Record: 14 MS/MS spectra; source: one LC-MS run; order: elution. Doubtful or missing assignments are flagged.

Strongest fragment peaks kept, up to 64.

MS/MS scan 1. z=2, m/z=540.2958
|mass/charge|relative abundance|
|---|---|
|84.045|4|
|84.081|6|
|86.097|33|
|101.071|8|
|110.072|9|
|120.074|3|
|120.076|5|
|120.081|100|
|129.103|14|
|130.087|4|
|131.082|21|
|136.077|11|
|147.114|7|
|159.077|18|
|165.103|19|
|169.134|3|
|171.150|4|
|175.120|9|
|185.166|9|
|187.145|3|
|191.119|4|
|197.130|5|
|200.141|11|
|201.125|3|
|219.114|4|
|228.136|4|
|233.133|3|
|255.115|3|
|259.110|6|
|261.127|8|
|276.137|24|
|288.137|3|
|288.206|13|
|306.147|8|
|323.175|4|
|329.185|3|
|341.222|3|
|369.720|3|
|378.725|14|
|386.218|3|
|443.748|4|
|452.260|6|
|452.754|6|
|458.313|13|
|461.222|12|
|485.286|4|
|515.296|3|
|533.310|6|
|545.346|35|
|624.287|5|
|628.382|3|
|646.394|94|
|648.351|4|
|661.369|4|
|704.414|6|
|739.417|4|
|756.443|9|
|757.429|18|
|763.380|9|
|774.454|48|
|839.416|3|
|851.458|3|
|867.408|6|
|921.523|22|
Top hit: SAFQTSGIRL
ID confidence: confident, 99%
Peak labels: 84.045 [Imm-Q-NH3]; 86.097 [Imm-L/I]; 101.071 [Imm-Q]; 120.081 [Imm-F]; 131.082 [a2]; 159.077 [b2]; 191.119 [int(AF-CO)]; 219.114 [int(AF)]; 276.137 [int(FQ)]; 288.137 [b3-H2O]; 288.206 [y2]; 306.147 [b3]; 378.725 [y7-H2O²⁺]; 452.260 [y8-H2O²⁺]; 452.754 [y8-NH3²⁺]; 458.313 [y4]; 545.346 [y5]; 628.382 [y6-H2O]; 646.394 [y6]; 756.443 [y7-H2O]; 757.429 [y7-NH3]; 774.454 [y7]; 921.523 [y8]

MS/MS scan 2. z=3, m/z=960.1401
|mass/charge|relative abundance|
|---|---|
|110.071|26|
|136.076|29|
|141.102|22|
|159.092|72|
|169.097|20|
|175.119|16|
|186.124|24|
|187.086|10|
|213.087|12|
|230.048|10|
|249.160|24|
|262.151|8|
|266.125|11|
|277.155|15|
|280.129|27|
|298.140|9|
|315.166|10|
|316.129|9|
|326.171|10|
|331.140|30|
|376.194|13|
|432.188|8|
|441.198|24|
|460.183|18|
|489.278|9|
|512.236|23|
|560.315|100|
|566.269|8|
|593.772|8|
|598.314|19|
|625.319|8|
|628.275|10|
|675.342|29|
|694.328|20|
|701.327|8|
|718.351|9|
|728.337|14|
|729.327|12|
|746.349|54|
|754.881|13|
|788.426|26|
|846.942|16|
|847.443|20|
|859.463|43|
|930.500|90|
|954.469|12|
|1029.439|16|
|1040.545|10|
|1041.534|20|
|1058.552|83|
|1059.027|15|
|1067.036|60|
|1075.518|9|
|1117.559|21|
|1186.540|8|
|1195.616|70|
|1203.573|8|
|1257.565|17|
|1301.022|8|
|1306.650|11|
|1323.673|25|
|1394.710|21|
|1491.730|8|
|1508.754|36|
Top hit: SGWEK(cam)TPDLDAINAQHQAALDALNSR
ID confidence: probable, 90%
Peak labels: 110.071 [Imm-H]; 159.092 [Imm-W]; 175.119 [y1]; 213.087 [int(PD)]; 262.151 [y2]; 266.125 [int(QH)]; 315.166 [int(EK(cam))]; 316.129 [int(WE)]; 326.171 [int(PDL)]; 331.140 [b3]; 376.194 [y3]; 432.188 [a4]; 441.198 [int(PDLD)]; 460.183 [b4]; 489.278 [y4]; 512.236 [int(PDLDA)]; 560.315 [y5]; 593.772 [b10²⁺]; 598.314 [y11²⁺]; 625.319 [int(PDLDAI)]; 628.275 [b5-NH3]; 675.342 [y6]; 718.351 [a6]; 728.337 [b6-H2O]; 729.327 [b6-NH3]; 746.349 [b6]; 754.881 [y14²⁺]; 788.426 [y7]; 846.942 [y16²⁺]; 847.443 [y16²⁺ iso1]; 859.463 [y8]; 930.500 [y9]; 954.469 [parent-NH3³⁺]; 1040.545 [y10-H2O]; 1041.534 [y10-NH3]; 1058.552 [y10]; 1067.036 [y20²⁺]; 1117.559 [y21²⁺]; 1186.540 [b10]; 1195.616 [y11]; 1257.565 [b11]; 1306.650 [y12-NH3]; 1323.673 [y12]; 1394.710 [y13]; 1491.730 [y14-NH3]; 1508.754 [y14]

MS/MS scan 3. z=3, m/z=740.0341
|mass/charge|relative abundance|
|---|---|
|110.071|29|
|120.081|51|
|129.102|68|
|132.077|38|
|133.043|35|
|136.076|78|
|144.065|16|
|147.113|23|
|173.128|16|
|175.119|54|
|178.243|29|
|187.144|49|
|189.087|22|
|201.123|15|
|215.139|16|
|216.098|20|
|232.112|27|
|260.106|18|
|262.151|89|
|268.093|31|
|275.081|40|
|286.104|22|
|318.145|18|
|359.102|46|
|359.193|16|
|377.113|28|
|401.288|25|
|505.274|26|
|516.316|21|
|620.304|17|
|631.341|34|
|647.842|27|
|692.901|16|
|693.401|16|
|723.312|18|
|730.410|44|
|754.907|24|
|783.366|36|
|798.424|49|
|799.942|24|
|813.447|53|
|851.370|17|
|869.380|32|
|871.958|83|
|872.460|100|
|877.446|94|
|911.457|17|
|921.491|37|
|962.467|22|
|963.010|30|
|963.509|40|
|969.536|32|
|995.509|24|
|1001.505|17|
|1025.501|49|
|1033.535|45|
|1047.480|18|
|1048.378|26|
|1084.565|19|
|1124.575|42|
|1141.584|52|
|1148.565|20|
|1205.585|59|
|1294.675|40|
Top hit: N(deam)TC(cam)VFSTLGIVNKYDKDSR
ID confidence: probable, 85%
Could also be: NTC(cam)VFSTLGIVNKYDKDSR at M+1 - unlikely, 10%
The extra dalton could be deamidation or an isotope peak.
Peak labels (best match): 120.081 [Imm-F]; 133.043 [Imm-C(cam)]; 136.076 [Imm-Y]; 175.119 [y1]; 189.087 [a2]; 262.151 [y2]; 359.102 [b3-H2O]; 359.193 [int(STLG)]; 377.113 [b3]; 505.274 [y4]; 620.304 [y5]; 647.842 [y11²⁺]; 754.907 [y13²⁺]; 783.366 [y6]; 798.424 [y14²⁺]; 871.958 [y15²⁺]; 872.460 [y15²⁺ iso1]; 911.457 [y7]; 921.491 [y16²⁺]; 1001.505 [y17²⁺]; 1025.501 [y8]; 1124.575 [y9]; 1294.675 [y11]

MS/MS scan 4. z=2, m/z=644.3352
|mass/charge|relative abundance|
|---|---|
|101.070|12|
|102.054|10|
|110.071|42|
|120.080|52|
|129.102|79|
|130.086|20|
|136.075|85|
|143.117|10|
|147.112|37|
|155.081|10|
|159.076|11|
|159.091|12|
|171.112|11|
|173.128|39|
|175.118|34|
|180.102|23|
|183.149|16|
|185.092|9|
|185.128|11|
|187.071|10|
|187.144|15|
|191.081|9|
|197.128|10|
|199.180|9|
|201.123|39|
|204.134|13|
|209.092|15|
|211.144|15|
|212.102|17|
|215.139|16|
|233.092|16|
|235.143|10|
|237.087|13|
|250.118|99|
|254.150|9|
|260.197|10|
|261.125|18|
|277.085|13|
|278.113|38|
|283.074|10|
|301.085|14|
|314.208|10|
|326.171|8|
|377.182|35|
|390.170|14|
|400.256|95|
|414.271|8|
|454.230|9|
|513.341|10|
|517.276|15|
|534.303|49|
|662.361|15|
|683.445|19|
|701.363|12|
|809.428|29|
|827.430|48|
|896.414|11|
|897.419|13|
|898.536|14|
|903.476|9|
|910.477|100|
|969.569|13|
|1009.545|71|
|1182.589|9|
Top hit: TVLM(ox)P(ox)YISFGK
ID confidence: unlikely, 30%
Peak labels: 120.080 [Imm-F]; 129.102 [y1-H2O]; 130.086 [y1-NH3]; 136.075 [Imm-Y]; 147.112 [y1]; 173.128 [a2]; 201.123 [b2]; 204.134 [y2]; 314.208 [b3]; 827.430 [y7]

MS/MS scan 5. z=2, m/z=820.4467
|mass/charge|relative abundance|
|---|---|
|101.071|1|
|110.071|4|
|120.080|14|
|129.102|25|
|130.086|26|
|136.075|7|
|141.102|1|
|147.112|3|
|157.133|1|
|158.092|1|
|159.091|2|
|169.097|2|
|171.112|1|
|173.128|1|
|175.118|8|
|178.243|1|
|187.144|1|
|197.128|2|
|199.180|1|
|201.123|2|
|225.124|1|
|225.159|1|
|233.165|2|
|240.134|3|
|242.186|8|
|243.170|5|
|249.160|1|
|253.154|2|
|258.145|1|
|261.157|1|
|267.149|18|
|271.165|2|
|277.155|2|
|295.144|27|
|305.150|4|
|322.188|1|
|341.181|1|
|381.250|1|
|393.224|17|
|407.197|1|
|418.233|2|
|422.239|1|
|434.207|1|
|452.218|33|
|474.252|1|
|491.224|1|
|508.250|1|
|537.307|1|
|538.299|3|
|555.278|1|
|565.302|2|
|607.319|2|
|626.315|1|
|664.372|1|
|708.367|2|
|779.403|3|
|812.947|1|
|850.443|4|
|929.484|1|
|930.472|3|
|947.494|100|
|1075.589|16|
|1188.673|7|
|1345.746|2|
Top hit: unassigned

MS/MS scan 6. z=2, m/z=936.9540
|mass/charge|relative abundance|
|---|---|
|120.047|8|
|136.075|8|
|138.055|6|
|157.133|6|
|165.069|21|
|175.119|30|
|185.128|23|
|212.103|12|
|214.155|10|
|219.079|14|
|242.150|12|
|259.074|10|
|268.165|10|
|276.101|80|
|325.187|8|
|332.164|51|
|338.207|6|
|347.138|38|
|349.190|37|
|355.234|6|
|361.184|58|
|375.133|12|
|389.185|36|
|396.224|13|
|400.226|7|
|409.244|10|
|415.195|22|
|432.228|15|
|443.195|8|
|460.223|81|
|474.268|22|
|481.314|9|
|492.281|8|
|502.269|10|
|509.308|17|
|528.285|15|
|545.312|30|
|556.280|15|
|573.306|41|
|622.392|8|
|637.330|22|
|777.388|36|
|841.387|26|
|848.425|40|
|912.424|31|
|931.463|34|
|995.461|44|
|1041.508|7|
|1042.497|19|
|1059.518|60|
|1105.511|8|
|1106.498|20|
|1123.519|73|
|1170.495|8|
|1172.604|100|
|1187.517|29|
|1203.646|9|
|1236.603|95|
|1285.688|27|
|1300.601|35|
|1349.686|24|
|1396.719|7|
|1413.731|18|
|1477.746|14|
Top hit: LAM(ox)QIIQM(diox)AGMYLGER
ID confidence: likely, 65%
Could also be: LAM(ox)QIIQMAGM(diox)YLGER - unlikely, 25%
The fragments leave the site open.
Peak labels (best match): 136.075 [Imm-Y]; 157.133 [a2]; 175.119 [y1]; 185.128 [b2]; 268.165 [b3-CH4SO]; 332.164 [b3]; 347.138 [int(AM(ox)Q)]; 355.234 [int(QII)]; 361.184 [y3]; 389.185 [int(M(ox)QI)]; 396.224 [b4-CH4SO]; 432.228 [a4]; 443.195 [b4-NH3]; 460.223 [b4]; 474.268 [y4]; 502.269 [int(M(ox)QII)]; 509.308 [b5-CH4SO]; 545.312 [a5]; 556.280 [b5-NH3]; 573.306 [b5]; 622.392 [b6-CH4SO]; 637.330 [y5]; 1170.495 [y10-NH3]; 1187.517 [y10]; 1300.601 [y11]

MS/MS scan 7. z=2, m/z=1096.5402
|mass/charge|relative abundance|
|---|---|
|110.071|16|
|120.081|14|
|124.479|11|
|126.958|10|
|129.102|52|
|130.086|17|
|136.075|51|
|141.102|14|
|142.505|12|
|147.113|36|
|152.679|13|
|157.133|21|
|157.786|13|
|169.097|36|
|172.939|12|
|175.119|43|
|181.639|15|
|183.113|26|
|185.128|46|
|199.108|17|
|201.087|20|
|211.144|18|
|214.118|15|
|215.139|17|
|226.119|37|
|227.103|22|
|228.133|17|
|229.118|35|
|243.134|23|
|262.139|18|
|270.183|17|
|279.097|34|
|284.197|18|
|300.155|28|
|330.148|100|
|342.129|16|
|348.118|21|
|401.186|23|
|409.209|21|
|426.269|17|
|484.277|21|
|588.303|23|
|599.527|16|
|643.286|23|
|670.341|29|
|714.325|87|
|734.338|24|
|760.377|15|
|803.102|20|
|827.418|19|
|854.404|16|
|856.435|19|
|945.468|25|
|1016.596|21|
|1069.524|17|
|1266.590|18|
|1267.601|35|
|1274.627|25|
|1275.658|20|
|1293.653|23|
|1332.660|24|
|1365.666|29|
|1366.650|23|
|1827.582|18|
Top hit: (+26)-VGM(ox)AQNALVAETSQNNIFDK
ID confidence: probable, 90%
Peak labels: 120.081 [Imm-F]; 129.102 [y1-H2O]; 130.086 [y1-NH3]; 147.113 [y1]; 183.113 [b2]; 262.139 [y2]; 284.197 [int(ALV)]; 300.155 [int(VAE)]; 330.148 [b3]; 401.186 [b4]; 409.209 [y3]; 643.286 [b6]; 714.325 [b7]; 1266.590 [y11]; 1365.666 [y12]

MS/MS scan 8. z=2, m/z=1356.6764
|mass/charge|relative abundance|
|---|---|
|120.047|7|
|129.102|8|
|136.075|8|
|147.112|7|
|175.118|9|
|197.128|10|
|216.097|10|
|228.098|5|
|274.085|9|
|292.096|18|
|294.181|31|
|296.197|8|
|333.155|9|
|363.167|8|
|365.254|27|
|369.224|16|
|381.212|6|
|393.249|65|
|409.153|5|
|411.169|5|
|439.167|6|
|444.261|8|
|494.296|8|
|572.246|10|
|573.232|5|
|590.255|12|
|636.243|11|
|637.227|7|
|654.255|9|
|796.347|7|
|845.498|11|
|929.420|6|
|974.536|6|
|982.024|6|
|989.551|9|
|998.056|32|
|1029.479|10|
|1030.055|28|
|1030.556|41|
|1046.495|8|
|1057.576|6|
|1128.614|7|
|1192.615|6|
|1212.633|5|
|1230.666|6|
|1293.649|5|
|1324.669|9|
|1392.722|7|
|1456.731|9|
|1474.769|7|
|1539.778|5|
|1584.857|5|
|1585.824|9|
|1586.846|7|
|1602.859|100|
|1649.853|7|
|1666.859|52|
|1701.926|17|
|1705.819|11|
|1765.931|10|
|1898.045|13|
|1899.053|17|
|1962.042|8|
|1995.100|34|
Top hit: GSM(ox)FNTPPVVPIYTAM(diox)ENLRWIK
ID confidence: unlikely, 25%
Could also be: GSM(ox)FNTPPVVPIYTAMENLRW(diox)IK - unlikely, 15%
The fragments leave the site open.
Peak labels (best match): 129.102 [y1-H2O]; 136.075 [Imm-Y]; 147.112 [y1]; 228.098 [b3-CH4SO]; 274.085 [b3-H2O]; 292.096 [b3]; 294.181 [int(PPV)]; 296.197 [int(PVV)]; 363.167 [int(FNT)]; 393.249 [int(PPVV)]; 409.153 [int(M(ox)FN)]; 411.169 [a4]; 439.167 [b4]; 590.255 [b6-CH4SO]; 636.243 [b6-H2O]; 637.227 [b6-NH3]; 654.255 [b6]; 929.420 [b9-H2O]; 1029.479 [b10-NH3]; 1030.055 [y17²⁺]; 1030.556 [y17²⁺ iso1]; 1046.495 [b10]; 1192.615 [y9]; 1293.649 [y10]; 1456.731 [y11]; 1666.859 [y13]; 1765.931 [y14]; 1962.042 [y16]

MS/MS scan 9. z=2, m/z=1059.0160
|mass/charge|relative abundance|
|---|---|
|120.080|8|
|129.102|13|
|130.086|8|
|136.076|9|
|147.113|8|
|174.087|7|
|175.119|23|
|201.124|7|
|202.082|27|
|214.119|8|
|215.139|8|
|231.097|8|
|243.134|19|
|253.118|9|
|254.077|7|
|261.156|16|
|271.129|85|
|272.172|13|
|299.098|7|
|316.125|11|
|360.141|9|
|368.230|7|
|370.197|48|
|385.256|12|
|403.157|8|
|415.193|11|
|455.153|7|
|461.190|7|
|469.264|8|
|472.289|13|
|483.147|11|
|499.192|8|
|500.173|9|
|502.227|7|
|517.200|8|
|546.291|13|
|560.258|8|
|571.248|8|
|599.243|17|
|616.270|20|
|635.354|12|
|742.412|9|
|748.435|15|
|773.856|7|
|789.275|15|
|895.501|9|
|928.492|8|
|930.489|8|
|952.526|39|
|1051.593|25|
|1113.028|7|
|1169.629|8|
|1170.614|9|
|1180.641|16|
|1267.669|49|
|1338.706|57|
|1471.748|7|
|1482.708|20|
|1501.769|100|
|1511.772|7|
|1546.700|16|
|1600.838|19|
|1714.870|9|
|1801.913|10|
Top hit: NSNSNVYASEVGFLYSPLR
ID confidence: confident, 99%
Peak labels: 120.080 [Imm-F]; 136.076 [Imm-Y]; 174.087 [a2]; 175.119 [y1]; 202.082 [b2]; 214.119 [int(NV)]; 299.098 [b3-NH3]; 316.125 [b3]; 368.230 [y3-NH3]; 385.256 [y3]; 403.157 [b4]; 415.193 [int(NSNV)]; 472.289 [y4]; 499.192 [b5-H2O]; 500.173 [b5-NH3]; 517.200 [b5]; 599.243 [b6-NH3]; 616.270 [b6]; 635.354 [y5]; 748.435 [y6]; 895.501 [y7]; 952.526 [y8]; 1051.593 [y9]; 1180.641 [y10]; 1267.669 [y11]; 1338.706 [y12]; 1501.769 [y13]; 1600.838 [y14]; 1714.870 [y15]; 1801.913 [y16]

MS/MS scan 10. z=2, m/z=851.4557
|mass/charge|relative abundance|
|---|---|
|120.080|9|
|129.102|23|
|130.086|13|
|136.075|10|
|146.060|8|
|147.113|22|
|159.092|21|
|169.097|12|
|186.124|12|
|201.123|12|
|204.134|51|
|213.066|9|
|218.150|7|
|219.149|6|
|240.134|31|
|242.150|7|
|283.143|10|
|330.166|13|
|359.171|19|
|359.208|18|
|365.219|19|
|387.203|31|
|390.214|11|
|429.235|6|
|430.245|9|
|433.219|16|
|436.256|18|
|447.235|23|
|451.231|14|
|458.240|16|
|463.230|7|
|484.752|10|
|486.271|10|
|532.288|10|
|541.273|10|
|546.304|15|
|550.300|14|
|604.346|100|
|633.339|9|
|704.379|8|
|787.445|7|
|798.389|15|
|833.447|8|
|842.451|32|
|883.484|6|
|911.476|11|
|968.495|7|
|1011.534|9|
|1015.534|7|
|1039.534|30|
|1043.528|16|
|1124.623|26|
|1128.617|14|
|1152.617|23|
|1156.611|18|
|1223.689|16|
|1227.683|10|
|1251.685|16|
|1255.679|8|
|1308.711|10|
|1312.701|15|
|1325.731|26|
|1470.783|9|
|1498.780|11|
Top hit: unknown

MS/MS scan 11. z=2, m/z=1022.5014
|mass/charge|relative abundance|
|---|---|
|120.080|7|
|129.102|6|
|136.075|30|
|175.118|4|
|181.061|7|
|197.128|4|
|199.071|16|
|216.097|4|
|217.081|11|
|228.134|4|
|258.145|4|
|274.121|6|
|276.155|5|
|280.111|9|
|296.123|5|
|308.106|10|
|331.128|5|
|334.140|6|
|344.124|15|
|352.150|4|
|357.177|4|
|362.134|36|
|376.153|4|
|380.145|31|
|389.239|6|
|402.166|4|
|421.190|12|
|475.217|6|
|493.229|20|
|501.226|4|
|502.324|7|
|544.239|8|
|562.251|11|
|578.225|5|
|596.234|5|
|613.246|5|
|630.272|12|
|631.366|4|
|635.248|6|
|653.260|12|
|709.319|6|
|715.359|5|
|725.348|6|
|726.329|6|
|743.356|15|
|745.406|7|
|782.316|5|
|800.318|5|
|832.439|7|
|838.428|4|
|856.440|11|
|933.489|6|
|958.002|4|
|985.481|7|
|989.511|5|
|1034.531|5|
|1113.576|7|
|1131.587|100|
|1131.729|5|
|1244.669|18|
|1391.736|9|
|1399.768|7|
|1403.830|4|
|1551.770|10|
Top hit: (ac)-SSYLC(cam)FLPTTSNELLEK
ID confidence: probable, 85%
Peak labels: 120.080 [Imm-F]; 129.102 [y1-H2O]; 136.075 [Imm-Y]; 199.071 [b2-H2O]; 217.081 [b2]; 258.145 [y2-H2O]; 274.121 [int(LC(cam))]; 276.155 [y2]; 280.111 [int(C(cam)F-CO)]; 308.106 [int(C(cam)F)]; 352.150 [a3]; 357.177 [int(NEL)]; 362.134 [b3-H2O]; 380.145 [b3]; 389.239 [y3]; 421.190 [int(LC(cam)F)]; 475.217 [b4-H2O]; 493.229 [b4]; 501.226 [int(PTTSN)]; 502.324 [y4]; 630.272 [int(PTTSNE)]; 631.366 [y5]; 635.248 [b5-H2O]; 653.260 [b5]; 745.406 [y6]; 782.316 [b6-H2O]; 800.318 [b6]; 832.439 [y7]; 933.489 [y8]; 1034.531 [y9]; 1113.576 [y10-H2O]; 1131.587 [y10]; 1244.669 [y11]; 1391.736 [y12]; 1551.770 [y13]

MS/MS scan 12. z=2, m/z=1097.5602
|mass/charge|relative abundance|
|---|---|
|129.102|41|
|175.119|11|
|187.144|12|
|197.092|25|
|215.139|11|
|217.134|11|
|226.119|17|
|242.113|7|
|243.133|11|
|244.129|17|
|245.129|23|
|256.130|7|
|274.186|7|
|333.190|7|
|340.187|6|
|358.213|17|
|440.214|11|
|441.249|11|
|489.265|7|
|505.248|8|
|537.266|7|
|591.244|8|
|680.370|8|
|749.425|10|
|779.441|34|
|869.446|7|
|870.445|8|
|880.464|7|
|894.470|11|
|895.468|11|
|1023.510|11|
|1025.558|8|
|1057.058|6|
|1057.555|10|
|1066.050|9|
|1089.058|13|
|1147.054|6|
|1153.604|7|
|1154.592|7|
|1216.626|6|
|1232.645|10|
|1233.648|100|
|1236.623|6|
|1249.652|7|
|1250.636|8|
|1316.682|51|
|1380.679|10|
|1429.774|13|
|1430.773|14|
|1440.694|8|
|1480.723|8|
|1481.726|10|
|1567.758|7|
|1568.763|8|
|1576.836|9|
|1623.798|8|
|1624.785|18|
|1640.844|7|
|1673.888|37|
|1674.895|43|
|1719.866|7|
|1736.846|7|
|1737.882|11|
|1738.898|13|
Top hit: LEITLGSYYEQ(deam)FGSGFILR
ID confidence: likely, 70%
Peak labels: 175.119 [y1]; 215.139 [a2]; 243.133 [b2]; 749.425 [y7]; 869.446 [y15²⁺]; 1025.558 [y9]; 1089.058 [parent-NH3²⁺]; 1154.592 [y10]; 1480.723 [y12]; 1481.726 [y12 iso1]; 1567.758 [y13]; 1568.763 [y13 iso1]; 1624.785 [y14]; 1719.866 [y15-H2O]; 1737.882 [y15]; 1738.898 [y15 iso1]

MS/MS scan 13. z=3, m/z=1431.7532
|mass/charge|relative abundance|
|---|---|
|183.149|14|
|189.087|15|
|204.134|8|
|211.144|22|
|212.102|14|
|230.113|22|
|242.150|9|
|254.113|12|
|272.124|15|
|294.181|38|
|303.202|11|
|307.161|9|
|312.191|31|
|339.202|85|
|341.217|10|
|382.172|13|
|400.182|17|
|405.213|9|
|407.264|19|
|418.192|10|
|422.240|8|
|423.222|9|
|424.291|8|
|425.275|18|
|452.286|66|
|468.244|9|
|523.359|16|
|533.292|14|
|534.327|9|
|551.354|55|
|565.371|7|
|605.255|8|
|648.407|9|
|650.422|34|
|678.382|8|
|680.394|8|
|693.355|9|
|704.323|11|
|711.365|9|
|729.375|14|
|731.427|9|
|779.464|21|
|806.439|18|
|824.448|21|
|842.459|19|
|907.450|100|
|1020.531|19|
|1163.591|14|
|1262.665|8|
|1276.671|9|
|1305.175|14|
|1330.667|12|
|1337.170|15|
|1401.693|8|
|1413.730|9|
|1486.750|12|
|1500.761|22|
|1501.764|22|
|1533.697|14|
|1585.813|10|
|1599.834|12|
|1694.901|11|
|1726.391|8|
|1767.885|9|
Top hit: STTQPLTLPLQLVVEPAAGTTM(ox)SELVVSHIE(me)LPNYTEVGK
ID confidence: unlikely, 35%
Peak labels: 189.087 [b2]; 204.134 [y2]; 212.102 [int(AGT-H2O)]; 230.113 [int(AGT)]; 272.124 [b3-H2O]; 294.181 [int(PLT-H2O)]; 303.202 [y3]; 312.191 [int(PLT)]; 339.202 [int(QPL)]; 341.217 [int(QLV)]; 400.182 [b4-H2O]; 418.192 [b4]; 425.275 [int(PLTL)]; 452.286 [int(LPLQ)]; 468.244 [int(E(me)LPN)]; 533.292 [y5]; 551.354 [int(PLQLV)]; 605.255 [int(PNYTE)]; 650.422 [int(PLQLVV)]; 704.323 [int(PNYTEV)]; 711.365 [b7-H2O]; 729.375 [b7]; 824.448 [b8-H2O]; 842.459 [b8]; 907.450 [y8]; 1020.531 [y9]; 1163.591 [y10]; 1276.671 [y11]; 1305.175 [y25-CH4SO²⁺]; 1337.170 [y25²⁺]; 1401.693 [y26²⁺]; 1413.730 [y12]; 1500.761 [y13]; 1501.764 [y13 iso1]; 1599.834 [y14]; 1726.391 [y32²⁺]

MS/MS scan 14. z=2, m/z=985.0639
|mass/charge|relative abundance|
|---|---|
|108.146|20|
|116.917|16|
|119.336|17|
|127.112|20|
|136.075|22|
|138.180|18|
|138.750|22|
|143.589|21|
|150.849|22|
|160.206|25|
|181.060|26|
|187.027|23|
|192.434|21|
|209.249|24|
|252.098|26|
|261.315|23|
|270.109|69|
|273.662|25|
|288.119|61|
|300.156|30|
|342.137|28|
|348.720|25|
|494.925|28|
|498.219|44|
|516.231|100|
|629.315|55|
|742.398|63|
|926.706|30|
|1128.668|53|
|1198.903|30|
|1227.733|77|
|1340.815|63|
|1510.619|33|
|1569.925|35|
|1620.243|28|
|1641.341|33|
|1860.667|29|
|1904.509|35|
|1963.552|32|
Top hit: (ac)-SSAIDILVVDSVAALTPKK
ID confidence: unlikely, 35%
Peak labels: 270.109 [b3-H2O]; 288.119 [b3]; 300.156 [int(AID)]; 498.219 [b5-H2O]; 516.231 [b5]; 629.315 [b6]; 742.398 [b7]; 1128.668 [y11]; 1227.733 [y12]; 1340.815 [y13]

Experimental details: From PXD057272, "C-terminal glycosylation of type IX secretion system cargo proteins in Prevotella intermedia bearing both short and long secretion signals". This sample is of Prevotella intermedia ATCC 25611 = DSM 20706 origin. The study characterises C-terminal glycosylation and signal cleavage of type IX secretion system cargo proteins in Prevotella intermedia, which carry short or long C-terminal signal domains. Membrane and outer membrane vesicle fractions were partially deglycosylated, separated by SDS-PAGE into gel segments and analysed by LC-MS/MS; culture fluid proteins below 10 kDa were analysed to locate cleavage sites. Experimental condition: strain: ATCC 25611; medium: brain-heart infusion and tryptic soy broth with hemin, vitamin K and cysteine; time: 24 h growth. The sample was digested using trypsin. Instrument of acquisition: Orbitrap Fusion Lumos.